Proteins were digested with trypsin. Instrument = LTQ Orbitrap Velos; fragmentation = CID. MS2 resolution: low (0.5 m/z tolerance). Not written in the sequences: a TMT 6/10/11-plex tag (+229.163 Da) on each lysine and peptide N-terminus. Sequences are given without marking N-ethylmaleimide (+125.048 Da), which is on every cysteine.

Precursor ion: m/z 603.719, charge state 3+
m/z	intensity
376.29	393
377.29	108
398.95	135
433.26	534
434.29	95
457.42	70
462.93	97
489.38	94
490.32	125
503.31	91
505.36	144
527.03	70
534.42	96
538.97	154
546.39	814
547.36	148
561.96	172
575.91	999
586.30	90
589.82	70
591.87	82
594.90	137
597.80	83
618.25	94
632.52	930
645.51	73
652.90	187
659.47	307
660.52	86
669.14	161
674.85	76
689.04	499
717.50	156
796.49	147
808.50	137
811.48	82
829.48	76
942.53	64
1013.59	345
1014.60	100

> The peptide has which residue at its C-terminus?
The residue is lysine (K).

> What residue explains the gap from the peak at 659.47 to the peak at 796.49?
Spacing 137.02 -> histidine (H), residue mass 137.06.

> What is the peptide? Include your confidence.
VVNLSSIAHLIGK (99%)

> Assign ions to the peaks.
- y1, 376.29
- y1+i, 377.29
- y5(2+), 398.95
- y2, 433.26
- b7-18(2+), 462.93
- y8(2+), 534.42
- y3, 546.39
- y3+i, 547.36
- b9(2+), 575.91
- prec-18(3+), 597.80
- b10(2+), 632.52
- y4, 659.47
- y4+i, 660.52
- b11(2+), 689.04
- b12(2+), 717.50
- y5, 796.49
- b6-18, 811.48
- b6, 829.48
- b7, 942.53
- b8, 1013.59
- b8+i, 1014.60

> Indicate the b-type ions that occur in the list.
b6, b7, b8, b9, b10, b11 and b12.

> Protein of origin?
Retinol dehydrogenase 12 (Rdh12, Q8BYK4), residues 170 to 182.

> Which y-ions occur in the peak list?
y1, y2, y3, y4, y5 and y8.